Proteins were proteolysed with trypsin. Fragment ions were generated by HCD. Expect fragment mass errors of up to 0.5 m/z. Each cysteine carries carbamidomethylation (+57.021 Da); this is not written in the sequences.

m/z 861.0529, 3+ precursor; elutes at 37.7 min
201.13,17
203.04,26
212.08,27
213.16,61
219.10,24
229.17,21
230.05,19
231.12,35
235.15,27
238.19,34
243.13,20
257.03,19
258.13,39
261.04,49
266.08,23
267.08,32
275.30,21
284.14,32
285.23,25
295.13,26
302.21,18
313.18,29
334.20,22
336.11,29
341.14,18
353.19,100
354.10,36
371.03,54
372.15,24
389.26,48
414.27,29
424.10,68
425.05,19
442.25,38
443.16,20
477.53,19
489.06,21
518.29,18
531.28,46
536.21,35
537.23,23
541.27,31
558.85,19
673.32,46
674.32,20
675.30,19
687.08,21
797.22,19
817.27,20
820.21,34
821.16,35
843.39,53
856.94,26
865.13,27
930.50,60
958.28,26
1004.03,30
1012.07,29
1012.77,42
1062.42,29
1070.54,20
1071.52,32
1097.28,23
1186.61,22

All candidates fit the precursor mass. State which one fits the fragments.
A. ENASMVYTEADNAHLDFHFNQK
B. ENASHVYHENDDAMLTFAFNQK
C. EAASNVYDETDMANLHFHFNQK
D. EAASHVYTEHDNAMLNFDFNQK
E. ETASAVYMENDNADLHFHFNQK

E. The number of matched b and y ions is 7 for A, 4 for B, 8 for C, 6 for D and 13 for E.

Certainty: 99%
Peak assignments: 213.16 -> b2-H2O | 930.50 -> y15++ | 389.26 -> y3 | 673.32 -> y5 | 442.25 -> b5-H2O | 536.21 -> y4 | 231.12 -> b2 | 820.21 -> y6 | 284.14 -> b3-H2O | 541.27 -> b6-H2O | 1012.07 -> y16++ | 865.13 -> y14++ | 203.04 -> a2 | 1097.28 -> y18++ or b19++ | 275.30 -> y2 | 674.32 -> y5 isotope | 1070.54 -> y8 | 518.29 -> y4-H2O | 302.21 -> b3